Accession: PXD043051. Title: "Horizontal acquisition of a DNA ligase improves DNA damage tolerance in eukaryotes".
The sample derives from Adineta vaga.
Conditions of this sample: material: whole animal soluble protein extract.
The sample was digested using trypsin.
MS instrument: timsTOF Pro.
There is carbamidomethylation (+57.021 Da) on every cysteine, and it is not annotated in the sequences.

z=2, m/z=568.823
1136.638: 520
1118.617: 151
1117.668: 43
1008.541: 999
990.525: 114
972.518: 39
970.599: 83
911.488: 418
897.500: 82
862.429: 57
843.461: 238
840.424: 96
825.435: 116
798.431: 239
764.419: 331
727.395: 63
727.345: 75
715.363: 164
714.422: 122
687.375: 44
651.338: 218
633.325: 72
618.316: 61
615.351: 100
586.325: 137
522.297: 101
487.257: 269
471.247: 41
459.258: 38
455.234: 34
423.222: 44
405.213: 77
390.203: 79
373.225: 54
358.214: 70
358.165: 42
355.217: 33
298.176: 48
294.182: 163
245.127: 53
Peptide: KPFIEVEFK (confidence 0.99)
PTMs: none; Formula: C56H85N11O14; Calculated monoisotopic mass: 1135.6277 Da; Explained intensity: 78%; Protein match: Heat shock protein 70 (EDS130_LOCUS374, A0A813MPM3); Measured neutral mass: 1135.631 Da
Peak labels:
294.18 → y2
423.22 → y3
522.30 → y4
651.34 → y5
764.42 → y6
911.49 → y7
1008.54 → y8
373.23 → b3
615.35 → b5
714.42 → b6
843.46 → b7
990.53 → b8
405.21 → y3-H2O
633.33 → y5-H2O
355.22 → b3-H2O
972.52 → b8-H2O
487.26 → b8-NH3²⁺
1136.64 → precursor
245.13 → int. PF
358.21 → int. PFI
390.20 → int. FIE
471.25 → int. IEVE
586.33 → int. PFIEV
715.36 → int. PFIEVE